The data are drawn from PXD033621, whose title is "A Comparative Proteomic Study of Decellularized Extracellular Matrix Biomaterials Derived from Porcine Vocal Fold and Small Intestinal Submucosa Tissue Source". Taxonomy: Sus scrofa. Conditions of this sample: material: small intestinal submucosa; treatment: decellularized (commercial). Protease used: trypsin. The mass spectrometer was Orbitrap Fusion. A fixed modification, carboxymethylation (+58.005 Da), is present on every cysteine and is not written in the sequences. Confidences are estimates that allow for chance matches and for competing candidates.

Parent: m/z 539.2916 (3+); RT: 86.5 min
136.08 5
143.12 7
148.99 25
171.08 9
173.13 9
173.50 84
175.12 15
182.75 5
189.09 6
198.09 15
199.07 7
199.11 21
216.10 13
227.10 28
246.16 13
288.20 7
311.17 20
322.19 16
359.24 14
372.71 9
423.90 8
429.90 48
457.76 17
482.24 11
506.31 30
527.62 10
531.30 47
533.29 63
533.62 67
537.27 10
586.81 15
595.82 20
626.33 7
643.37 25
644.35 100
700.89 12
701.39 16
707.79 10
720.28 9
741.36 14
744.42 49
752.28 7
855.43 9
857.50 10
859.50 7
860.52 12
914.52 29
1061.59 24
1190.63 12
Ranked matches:
* QSLPEFGITHFIAR: 0.99
PTMs: none | Calculated monoisotopic mass: 1614.8518 Da | Precursor error: +0.7 ppm | Share of listed intensity explained: 77% | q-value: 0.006 | Neutral mass: 1614.853 Da | Order taken from the database: Q1-S2
Peak annotations: y1 175.12, b2-H2O 198.09, b2-NH3 199.07, int(PE-CO) 199.11, b2 216.10, int(PE) 227.10, y2 246.16, b3-H2O 311.17, y5(2+) 322.19, y3 359.24, y6(2+) 372.71, y11(3+) 429.90, y8(2+) 457.76, y4 506.31, y9(2+) 531.30, precursor-H2O(3+) 533.29, precursor-NH3(3+) 533.62, b5-H2O 537.27, y10-H2O(2+) 586.81, y10(2+) 595.82, y5 643.37, y11(2+) 644.35, y12(2+) 700.89, y12(2+) M+1 701.39, b7-H2O 741.36, y6 744.42, b8-NH3 855.43, y7 857.50, y8 914.52, y9 1061.59, y10 1190.63